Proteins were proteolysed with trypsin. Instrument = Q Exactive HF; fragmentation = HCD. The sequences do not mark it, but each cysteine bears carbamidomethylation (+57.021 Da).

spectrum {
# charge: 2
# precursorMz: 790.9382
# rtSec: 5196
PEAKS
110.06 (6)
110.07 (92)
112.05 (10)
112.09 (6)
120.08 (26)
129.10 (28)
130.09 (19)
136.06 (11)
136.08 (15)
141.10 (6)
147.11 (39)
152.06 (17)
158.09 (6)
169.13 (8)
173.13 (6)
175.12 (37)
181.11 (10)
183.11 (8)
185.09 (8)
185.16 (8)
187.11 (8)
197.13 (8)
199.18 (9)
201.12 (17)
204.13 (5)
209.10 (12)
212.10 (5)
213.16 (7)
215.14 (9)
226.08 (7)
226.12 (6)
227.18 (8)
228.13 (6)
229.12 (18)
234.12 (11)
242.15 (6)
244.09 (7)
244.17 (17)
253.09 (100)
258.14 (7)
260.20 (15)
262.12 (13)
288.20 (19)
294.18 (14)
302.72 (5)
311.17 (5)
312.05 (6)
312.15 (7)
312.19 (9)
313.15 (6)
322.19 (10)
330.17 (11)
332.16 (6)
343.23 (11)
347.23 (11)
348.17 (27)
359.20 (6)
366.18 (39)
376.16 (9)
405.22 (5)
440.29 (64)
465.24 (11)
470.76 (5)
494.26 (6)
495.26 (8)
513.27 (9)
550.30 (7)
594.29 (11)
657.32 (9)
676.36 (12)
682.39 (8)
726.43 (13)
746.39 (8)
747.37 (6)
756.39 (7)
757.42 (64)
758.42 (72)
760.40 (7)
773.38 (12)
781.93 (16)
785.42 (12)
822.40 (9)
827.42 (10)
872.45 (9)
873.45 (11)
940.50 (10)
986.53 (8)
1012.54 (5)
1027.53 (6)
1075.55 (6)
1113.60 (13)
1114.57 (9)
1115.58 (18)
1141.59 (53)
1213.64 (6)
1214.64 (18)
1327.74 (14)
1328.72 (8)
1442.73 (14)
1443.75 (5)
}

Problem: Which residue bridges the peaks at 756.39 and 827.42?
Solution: The residue mass of alanine (A) is 71.04, which matches the gap of 71.03.

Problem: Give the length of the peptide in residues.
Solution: It contains 14 residues.

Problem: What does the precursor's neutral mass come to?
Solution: 1579.862 Da, the result of (m/z minus 1.00728) times 2.

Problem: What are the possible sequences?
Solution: ERELEVALSNPPVK
Reliability: 0.99

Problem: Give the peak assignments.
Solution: 440.29 = y4 | 1141.59 = b10 | 147.11 = y1 | 129.10 = y1-H2O | 130.09 = y1-NH3 | 781.93 = precursor-H2O^2+ | 726.43 = y13^2+ | 343.23 = y3 | 827.42 = b7 | 940.50 = b8 | 657.32 = b5 | 756.39 = b6 | 1027.53 = b9 | 112.09 = Imm-R-NH3 | 405.22 = b7-H2O^2+ | 470.76 = b8^2+